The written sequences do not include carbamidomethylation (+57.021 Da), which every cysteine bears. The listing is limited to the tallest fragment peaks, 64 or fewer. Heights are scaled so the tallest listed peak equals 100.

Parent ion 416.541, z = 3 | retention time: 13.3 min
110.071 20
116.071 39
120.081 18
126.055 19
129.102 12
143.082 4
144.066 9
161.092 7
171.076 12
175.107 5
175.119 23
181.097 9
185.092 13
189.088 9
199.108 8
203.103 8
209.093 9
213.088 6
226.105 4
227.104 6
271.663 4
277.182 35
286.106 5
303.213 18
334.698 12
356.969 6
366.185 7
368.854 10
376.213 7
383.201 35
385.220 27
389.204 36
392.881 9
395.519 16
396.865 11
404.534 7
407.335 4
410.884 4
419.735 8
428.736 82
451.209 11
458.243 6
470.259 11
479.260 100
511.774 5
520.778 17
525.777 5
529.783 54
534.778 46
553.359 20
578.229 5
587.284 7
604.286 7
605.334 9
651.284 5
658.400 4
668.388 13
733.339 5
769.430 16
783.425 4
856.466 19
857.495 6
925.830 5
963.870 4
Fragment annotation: 175.119 -> y1, 303.213 -> y2, 553.359 -> y4, 277.182 -> y4++, 668.388 -> y5, 334.698 -> y5++, 769.430 -> y6, 385.220 -> y6++, 856.466 -> y7, 428.736 -> y7++, 479.260 -> y8++, 529.783 -> y9++, 376.213 -> y6-H2O++, 419.735 -> y7-H2O++, 470.259 -> y8-H2O++, 520.778 -> y9-H2O++, 227.104 -> b2-CH4SO, 161.092 -> internal-TS-CO, 171.076 -> internal-TS-H2O, 175.107 -> internal-TT-CO, 185.092 -> internal-TT-H2O, 189.088 -> internal-TS, 203.103 -> internal-TT, 110.071 -> H immonium
Peptide: (+42.01)-M(+15.99)TTSTDHLKR
Conf.: 99%
Chemical formula: C50H86N16O19S; Matched intensity: 56%; Bonds covered: 8 of 9; Protein: Integrin alpha-1 (ITGA1, P56199); Protein's organism: Homo sapiens; Order not fixed by the main ion series: H7-L8

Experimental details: Sample source (organism): Homo sapiens. Protease used: trypsin. Peptide fragmentation: HCD.